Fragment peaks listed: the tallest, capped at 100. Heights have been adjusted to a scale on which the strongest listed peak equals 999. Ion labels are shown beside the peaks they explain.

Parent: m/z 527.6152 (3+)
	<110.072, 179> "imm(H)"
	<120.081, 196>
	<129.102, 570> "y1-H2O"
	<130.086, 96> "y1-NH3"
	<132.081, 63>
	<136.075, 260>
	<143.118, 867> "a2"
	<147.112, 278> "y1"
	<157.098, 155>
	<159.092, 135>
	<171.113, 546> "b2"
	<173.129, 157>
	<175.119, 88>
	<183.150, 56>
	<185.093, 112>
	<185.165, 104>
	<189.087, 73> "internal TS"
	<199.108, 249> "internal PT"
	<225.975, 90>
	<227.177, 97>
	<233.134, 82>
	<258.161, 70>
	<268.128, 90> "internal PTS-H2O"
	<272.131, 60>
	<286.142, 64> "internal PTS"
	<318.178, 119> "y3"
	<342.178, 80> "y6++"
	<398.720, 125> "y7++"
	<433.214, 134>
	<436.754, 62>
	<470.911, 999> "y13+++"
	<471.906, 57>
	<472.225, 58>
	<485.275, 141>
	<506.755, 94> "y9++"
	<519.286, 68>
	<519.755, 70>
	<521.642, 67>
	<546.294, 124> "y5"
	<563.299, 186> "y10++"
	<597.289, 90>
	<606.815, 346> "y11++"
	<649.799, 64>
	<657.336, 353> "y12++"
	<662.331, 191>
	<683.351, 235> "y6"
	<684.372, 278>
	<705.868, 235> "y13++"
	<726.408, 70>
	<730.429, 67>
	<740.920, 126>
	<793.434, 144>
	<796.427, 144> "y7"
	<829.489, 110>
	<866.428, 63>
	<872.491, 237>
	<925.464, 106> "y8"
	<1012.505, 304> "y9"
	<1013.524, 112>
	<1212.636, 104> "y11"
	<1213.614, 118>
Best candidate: GLPTSLSELHLDGNK
Match probability: 0.99
Monoisotopic mass: 1579.8206 Da
Error: +2.0 ppm
Intensity explained: 62%
Bond coverage: 11 of 14
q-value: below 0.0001
Residues the ladder does not order: G1-L2, L11-D12, G13-N14

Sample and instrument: Sample organism: Scophthalmus maximus. The proteins underwent trypsin digestion. Run on Q Exactive HF, fragmented with HCD.